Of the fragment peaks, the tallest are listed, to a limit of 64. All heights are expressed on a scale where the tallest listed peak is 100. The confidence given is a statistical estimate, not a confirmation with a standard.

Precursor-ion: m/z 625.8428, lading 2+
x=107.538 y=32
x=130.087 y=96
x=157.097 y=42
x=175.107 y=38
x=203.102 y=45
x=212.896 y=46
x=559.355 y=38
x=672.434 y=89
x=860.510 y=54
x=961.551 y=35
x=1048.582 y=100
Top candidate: TTSTGMIVTALR (prob. 0.90)
PTMs: none
Precursor mass error: +0.8 ppm
Backbone bonds with an ion: 5 of 11
Order not shown by the fragments: G5-M6, V8-R12
Fragment matches:
x=107.538 y=32 [unassigned]
x=130.087 y=96 [unassigned]
x=157.097 y=42 [unassigned]
x=175.107 y=38 [a2]
x=203.102 y=45 [b2]
x=212.896 y=46 [unassigned]
x=559.355 y=38 [y5]
x=672.434 y=89 [y6]
x=860.510 y=54 [y8]
x=961.551 y=35 [y9]
x=1048.582 y=100 [y10]

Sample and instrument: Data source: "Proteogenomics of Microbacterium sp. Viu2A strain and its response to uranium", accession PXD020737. Organism(s): Microbacterium sp. The sample: strain: Viu2A. Enzyme used for proteolysis: trypsin. Spectra from Q Exactive HF.